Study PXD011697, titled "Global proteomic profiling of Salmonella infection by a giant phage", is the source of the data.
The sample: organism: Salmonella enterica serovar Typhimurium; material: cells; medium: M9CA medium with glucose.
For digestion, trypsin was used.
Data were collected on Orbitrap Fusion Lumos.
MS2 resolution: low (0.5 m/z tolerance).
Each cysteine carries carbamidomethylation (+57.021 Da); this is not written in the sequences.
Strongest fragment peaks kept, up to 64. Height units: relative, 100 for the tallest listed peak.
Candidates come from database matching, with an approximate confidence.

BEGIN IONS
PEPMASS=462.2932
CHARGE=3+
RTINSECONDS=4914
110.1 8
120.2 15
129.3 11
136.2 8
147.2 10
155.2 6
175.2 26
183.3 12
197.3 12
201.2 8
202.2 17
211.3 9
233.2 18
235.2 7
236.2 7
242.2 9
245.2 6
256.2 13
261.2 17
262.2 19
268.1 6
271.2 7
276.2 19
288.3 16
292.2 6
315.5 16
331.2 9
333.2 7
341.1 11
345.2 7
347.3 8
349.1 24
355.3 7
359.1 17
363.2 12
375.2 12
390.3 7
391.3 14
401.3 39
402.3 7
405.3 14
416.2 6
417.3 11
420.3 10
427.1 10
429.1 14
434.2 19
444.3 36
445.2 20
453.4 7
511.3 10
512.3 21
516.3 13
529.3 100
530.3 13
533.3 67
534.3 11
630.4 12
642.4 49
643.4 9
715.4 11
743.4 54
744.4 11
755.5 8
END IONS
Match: KQYLPLIQLLR
How sure: 0.98
Close rivals: none close
Monoisotopic mass: 1383.8602 Da
Matched intensity: 49%
Peaks accounted for:
y1: 175.2
y2: 288.3
y3: 401.3
y3²⁺: 201.2
y4: 529.3
y5: 642.4
y6: 755.5
y7²⁺: 427.1
b2²⁺: 129.3
b4: 533.3
b5: 630.4
b6: 743.4
y2-NH3: 271.2
y4-H2O: 511.3
y4-NH3: 512.3
b4-NH3: 516.3
y3 M+1: 402.3
y4 M+1: 530.3
b4 M+1: 534.3
y5 M+1: 643.4
b6 M+1: 744.4